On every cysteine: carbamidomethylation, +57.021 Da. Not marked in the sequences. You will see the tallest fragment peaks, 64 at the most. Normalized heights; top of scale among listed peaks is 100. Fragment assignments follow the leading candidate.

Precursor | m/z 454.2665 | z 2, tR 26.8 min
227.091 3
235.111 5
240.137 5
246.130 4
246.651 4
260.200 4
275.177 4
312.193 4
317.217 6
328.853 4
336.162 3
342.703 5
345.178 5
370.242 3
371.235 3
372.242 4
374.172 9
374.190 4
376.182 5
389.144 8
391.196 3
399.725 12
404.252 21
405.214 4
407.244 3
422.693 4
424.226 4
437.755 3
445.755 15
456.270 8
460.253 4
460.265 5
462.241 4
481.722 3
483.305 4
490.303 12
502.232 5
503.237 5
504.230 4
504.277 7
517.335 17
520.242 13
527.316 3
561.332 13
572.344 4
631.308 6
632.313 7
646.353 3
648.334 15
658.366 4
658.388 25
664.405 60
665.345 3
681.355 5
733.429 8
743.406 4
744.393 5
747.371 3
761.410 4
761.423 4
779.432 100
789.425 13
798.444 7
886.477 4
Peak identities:
m/z 260.200: y2
m/z 317.217: y3
m/z 374.172: b3-NH3
m/z 391.196: b3
m/z 404.252: y4
m/z 405.214: internal FLSG
m/z 445.755: p-NH3^2
m/z 504.277: b4
m/z 517.335: y5
m/z 631.308: b6-NH3
m/z 648.334: b6
m/z 664.405: y6
m/z 733.429: a7
m/z 743.406: b7-H2O
m/z 744.393: b7-NH3
m/z 761.423: b7
m/z 779.432: y7
First choice: KDFLSGLK
ID confidence: 0.99
Formula: C42H70N10O12
Intensity explained: 52%
Cleavages seen: 7 of 7
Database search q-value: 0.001
Observed mass: 906.518 Da
Residues the ladder does not order: none

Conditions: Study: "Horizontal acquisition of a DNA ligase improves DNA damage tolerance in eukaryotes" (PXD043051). The sample was prepared from Adineta vaga. Conditions of this sample: material: whole animal soluble protein extract. Digestion of the proteins employed trypsin. The experiment used timsTOF Pro as its mass spectrometer.